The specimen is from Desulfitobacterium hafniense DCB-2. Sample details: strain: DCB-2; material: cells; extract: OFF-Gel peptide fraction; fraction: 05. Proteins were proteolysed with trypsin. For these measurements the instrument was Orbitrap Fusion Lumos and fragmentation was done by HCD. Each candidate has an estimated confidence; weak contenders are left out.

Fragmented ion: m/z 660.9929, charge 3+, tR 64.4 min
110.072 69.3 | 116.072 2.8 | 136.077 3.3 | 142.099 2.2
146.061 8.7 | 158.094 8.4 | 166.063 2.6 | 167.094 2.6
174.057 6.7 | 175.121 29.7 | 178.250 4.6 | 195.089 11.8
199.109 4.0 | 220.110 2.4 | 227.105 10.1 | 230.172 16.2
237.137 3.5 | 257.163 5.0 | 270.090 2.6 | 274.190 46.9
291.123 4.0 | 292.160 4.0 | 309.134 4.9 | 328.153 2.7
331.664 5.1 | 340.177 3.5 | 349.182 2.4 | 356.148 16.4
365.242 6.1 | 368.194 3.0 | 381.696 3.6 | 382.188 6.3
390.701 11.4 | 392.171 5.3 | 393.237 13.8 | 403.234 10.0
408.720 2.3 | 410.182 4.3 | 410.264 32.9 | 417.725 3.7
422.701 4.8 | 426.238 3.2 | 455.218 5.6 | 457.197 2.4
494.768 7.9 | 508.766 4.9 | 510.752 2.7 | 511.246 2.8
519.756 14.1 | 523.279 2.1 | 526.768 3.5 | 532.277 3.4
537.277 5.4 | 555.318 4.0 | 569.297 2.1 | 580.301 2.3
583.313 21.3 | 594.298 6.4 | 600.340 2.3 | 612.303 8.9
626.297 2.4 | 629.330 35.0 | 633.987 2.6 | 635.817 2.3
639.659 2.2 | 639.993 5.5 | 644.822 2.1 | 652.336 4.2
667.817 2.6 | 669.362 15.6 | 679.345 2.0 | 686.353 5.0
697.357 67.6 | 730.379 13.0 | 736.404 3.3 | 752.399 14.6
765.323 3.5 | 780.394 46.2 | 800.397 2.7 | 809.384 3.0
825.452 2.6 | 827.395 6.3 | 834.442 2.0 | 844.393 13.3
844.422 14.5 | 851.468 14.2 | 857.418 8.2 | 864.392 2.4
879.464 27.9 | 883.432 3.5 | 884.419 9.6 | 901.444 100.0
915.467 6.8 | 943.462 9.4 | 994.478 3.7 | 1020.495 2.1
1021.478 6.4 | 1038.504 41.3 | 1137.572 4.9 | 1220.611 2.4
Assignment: [+229.1629]-YW[+3.9949]NM[+15.9949]VHGNTPEEVR
Probability correct: 0.90
Not ruled out: none in contention
Precursor error: +10.4 ppm | Source protein: NADPH-dependent FMN reductase (Dhaf_2588, B8FVA6) | Observed mass: 1979.957 Da | Order taken from the database: none
Assignments: imm H 110.072, imm Y 136.077, y1-NH3 158.094, int(HG-CO) 167.094, y1 175.121, int(HG) 195.089, int(TP) 199.109, int(PE) 227.105, cleaved tag 230.172, int(VH) 237.137, y2-NH3 257.163, y2 274.190, int(HGN) 309.134, int(TPE) 328.153, int(PEE) 356.148, a1 365.242, b1 393.237, y3 403.234, int(HGNT) 410.182, int(PEEV) 455.218, int(TPEE) 457.197, y9-H2O++ 510.752, y9-NH3++ 511.246, y9++ 519.756, y4 532.277, a2 555.318, y10++ 569.297, b2 583.313, y5-NH3 612.303, b8++ 626.297, y5 629.330, prec-CH4SO+++ 639.659, b9-H2O++ 667.817, a3 669.362, b3-H2O 679.345, b3 697.357, y6 730.379, b4-CH4SO 780.394, y7-NH3 827.395, b4 844.393, y7 844.422, b5-CH4SO 879.464, y8-H2O 883.432, y8-NH3 884.419, y8 901.444, a5 915.467, b5 943.462, y9-H2O 1020.495, y9-NH3 1021.478, y9 1038.504, y10 1137.572, y11-CH4SO 1220.611